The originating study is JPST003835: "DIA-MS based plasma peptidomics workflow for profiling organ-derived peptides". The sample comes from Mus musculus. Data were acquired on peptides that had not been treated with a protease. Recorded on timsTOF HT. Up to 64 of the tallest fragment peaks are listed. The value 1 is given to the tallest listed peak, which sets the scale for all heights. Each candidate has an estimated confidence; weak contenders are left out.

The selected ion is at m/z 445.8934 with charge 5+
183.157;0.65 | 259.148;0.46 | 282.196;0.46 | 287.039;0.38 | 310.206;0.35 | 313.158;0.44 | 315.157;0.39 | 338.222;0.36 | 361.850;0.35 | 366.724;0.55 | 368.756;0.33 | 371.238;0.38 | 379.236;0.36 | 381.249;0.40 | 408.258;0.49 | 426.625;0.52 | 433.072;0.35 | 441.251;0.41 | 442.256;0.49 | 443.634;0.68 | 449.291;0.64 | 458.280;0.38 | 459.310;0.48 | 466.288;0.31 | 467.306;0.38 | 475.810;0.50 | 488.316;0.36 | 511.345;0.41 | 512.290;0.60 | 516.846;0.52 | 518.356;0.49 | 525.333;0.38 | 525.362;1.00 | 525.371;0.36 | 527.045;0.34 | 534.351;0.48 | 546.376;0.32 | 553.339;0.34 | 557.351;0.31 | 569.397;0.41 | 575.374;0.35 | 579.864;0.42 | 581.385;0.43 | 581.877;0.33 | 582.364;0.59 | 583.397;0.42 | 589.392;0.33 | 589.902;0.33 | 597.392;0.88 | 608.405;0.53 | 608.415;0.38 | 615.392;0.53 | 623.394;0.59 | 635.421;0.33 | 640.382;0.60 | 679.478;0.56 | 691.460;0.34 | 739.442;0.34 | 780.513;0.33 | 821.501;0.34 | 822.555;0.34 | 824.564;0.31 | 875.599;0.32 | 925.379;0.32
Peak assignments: {"313.158": "y2", "441.251": "y3", "512.290": "y4", "640.382": "y5", "739.442": "y6", "583.397": "b6", "824.564": "b8", "525.362": "b10++", "589.392": "b11++", "381.249": "b4-NH3", "516.846": "b10-NH3++"}
Potential peptides:
#1 KVLGKGKLPKQPVIVKAKFF (prob. 0.90)
Modifications: none; Formula: C109H185N27O22; Theoretical neutral mass: 2224.4188 Da; Explained intensity: 19%; Cleavages seen: 9 of 19; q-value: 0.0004; From protein: Large ribosomal subunit protein uL15 (Rpl27a, P14115); Protein's organism: Mus musculus; Measured neutral mass: 2224.431 Da